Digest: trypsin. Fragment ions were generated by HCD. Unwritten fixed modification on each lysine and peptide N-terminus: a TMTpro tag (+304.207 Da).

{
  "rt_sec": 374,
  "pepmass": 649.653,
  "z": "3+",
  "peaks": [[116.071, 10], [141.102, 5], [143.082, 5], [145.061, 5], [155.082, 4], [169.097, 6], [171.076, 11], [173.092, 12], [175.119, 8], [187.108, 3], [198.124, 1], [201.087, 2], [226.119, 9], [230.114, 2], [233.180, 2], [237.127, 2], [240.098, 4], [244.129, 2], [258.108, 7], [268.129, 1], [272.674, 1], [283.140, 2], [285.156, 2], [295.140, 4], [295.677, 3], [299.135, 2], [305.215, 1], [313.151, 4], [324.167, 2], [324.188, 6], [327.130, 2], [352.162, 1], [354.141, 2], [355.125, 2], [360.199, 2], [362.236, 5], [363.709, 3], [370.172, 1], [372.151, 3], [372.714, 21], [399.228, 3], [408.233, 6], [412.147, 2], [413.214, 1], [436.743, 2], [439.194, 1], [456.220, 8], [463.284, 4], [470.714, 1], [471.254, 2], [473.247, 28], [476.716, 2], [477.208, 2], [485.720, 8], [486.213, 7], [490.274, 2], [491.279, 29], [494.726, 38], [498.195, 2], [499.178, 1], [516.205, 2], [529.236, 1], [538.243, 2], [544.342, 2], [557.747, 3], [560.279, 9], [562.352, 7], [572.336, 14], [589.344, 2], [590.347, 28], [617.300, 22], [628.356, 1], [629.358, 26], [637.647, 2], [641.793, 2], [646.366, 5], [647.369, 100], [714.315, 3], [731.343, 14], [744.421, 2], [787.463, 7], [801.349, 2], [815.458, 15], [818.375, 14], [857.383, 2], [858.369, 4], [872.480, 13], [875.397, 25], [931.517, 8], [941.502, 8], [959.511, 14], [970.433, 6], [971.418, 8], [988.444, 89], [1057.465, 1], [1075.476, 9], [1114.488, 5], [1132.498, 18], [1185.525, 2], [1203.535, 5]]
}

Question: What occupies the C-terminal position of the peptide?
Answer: Arginine, R.

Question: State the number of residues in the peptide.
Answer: It contains 18 residues.

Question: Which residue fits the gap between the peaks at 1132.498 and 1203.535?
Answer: It works out to 71.037, which fits alanine (A) (residue mass 71.037).

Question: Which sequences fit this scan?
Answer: {"GEVGPAGSP[+15.9949]GSNGSP[+15.9949]GQR": "90%"}

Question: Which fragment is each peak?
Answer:
- 141.102: internal PA-CO
- 143.082: internal P[+15.9949]G-CO
- 145.061: internal GS
- 155.082: internal GP
- 169.097: internal PA
- 171.076: internal P[+15.9949]G
- 173.092: internal SP[+15.9949]-CO
- 175.119: y1+
- 201.087: internal SP[+15.9949]
- 226.119: internal GPA
- 237.127: y4++
- 240.098: internal GSP[+15.9949]-H2O
- 258.108: internal GSP[+15.9949]
- 283.140: internal GPAG
- 299.135: internal P[+15.9949]GQ
- 305.215: tag ion
- 313.151: internal PAGS
- 360.199: y3+
- 362.236: b1+
- 372.151: internal P[+15.9949]GSN
- 456.220: y4-NH3+
- 463.284: a2+
- 473.247: y4+
- 485.720: y10-H2O++
- 486.213: y10-NH3++
- 491.279: b2+
- 494.726: y10++
- 516.205: internal P[+15.9949]GSNGS
- 529.236: y11-H2O++
- 538.243: y11++
- 557.747: y12-H2O++
- 560.279: y5+
- 562.352: a3+
- 572.336: b3-H2O+
- 590.347: b3+
- 617.300: y6+
- 629.358: b4-H2O+
- 641.793: y14-H2O++
- 647.369: b4+
- 714.315: y7-NH3+
- 731.343: y7+
- 744.421: b5+
- 787.463: a6+
- 801.349: y8-NH3+
- 815.458: b6+
- 818.375: y8+
- 857.383: y9-H2O+
- 858.369: y9-NH3+
- 872.480: b7+
- 875.397: y9+
- 931.517: a8+
- 941.502: b8-H2O+
- 959.511: b8+
- 970.433: y10-H2O+
- 971.418: y10-NH3+
- 988.444: y10+
- 1057.465: y11-H2O+
- 1075.476: y11+
- 1114.488: y12-H2O+
- 1132.498: y12+
- 1185.525: y13-H2O+
- 1203.535: y13+

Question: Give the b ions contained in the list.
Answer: b1, b2, b3, b4, b5, b6, b7 and b8.